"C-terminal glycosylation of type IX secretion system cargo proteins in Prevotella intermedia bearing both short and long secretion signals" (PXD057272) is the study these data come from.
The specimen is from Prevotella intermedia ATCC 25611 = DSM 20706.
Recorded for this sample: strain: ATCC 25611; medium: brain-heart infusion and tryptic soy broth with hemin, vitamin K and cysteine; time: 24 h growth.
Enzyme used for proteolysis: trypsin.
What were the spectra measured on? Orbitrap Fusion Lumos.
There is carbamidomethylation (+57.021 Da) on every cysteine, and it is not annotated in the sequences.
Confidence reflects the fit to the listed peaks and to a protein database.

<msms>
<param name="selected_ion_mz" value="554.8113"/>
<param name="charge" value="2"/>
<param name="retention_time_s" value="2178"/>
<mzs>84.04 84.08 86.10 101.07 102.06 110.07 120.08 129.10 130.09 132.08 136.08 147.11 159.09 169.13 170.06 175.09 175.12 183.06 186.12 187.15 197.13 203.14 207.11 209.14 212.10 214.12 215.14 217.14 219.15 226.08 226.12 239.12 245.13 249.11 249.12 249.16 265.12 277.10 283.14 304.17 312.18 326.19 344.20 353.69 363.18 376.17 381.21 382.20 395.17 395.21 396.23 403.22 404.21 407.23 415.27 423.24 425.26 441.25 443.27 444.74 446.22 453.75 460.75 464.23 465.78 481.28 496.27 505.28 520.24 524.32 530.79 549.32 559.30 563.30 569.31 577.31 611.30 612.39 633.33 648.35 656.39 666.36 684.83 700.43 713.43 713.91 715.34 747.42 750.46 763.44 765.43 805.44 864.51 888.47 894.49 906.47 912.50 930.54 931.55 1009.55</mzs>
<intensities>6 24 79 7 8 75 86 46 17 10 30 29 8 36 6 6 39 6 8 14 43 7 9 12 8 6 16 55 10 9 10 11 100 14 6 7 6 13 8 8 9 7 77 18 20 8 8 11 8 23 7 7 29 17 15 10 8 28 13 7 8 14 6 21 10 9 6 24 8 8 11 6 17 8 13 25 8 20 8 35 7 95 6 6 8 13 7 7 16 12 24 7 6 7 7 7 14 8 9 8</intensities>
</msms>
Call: VPFVPQHTLA (prob. 0.99)
Modifications: none
Formula: C53H81N13O13
Calculated mass: 1107.6077 Da
Peptide ends: one end was not made by the enzyme
What each peak is:
y2	203.14
y4	441.25
y5	569.31
y6	666.36
y7	765.43
y8	912.50
y9	1009.55
y9^2+	505.28
b2	197.13
b3	344.20
b4	443.27
b7	805.44
b7^2+	403.22
b8^2+	453.75
y4-H2O	423.24
y6-H2O	648.35
y7-H2O	747.42
y8-H2O	894.49
y9-H2O^2+	496.27
b3-H2O	326.19
b8-H2O^2+	444.74
a2	169.13
a4	415.27
internal-TL-CO	187.15
internal-TL	215.14
internal-PF-CO	217.14
internal-PQ	226.12
internal-HT	239.12
internal-PF	245.13
internal-PQH	363.18
internal-PQHT	464.23
internal-PQHTL	577.31
immonium Q-NH3	84.04
immonium L/I	86.10
immonium Q	101.07
immonium H	110.07
immonium F	120.08